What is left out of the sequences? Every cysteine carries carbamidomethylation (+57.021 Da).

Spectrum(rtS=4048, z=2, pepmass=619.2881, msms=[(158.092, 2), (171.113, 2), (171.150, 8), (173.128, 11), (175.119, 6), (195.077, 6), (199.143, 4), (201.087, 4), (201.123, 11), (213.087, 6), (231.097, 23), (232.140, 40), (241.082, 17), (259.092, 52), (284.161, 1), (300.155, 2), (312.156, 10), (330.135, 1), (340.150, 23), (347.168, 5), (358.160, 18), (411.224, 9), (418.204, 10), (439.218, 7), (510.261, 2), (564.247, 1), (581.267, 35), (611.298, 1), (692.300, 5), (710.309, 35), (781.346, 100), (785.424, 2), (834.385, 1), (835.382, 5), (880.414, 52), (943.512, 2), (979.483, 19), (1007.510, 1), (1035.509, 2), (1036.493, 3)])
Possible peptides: {"EEVVAEYADGR": 0.99}
Modifications: none; Elemental formula: C52H80N14O21; Mass error: -0.5 ppm; Intensity explained: 86%; Bond coverage: 9 of 10; From protein: Signal peptide peptidase SppA (B9G79_13295, A0A1Z3NAH7); Location: 208-218; Organism: Bdellovibrio bacteriovorus
Peak annotations:
158.092: y1-NH3
171.113: VA internal
171.150: VV-CO internal
175.119: y1
199.143: VV internal
201.087: AE internal
231.097: a2
232.140: y2
241.082: b2-H2O
259.092: b2
300.155: VAE internal
340.150: b3-H2O
347.168: y3
358.160: b3
418.204: y4
439.218: b4-H2O
581.267: y5
692.300: y6-H2O
710.309: y6
781.346: y7
880.414: y8
979.483: y9

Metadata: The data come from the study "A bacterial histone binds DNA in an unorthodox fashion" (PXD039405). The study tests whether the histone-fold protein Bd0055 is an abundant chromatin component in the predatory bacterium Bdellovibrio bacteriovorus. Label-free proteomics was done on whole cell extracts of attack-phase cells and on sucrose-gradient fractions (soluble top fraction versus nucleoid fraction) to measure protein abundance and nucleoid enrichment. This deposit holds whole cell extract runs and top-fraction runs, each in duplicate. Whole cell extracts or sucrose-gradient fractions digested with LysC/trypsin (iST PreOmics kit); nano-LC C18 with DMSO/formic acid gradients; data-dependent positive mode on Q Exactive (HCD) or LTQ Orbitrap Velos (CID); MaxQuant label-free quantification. Recorded for this sample: organism: Bdellovibrio bacteriovorus; material: cells; extract: whole cell extract; method: Q Exactive, HCD, 120 min gradient. The protease here was trypsin. The experiment used HCD for fragmentation.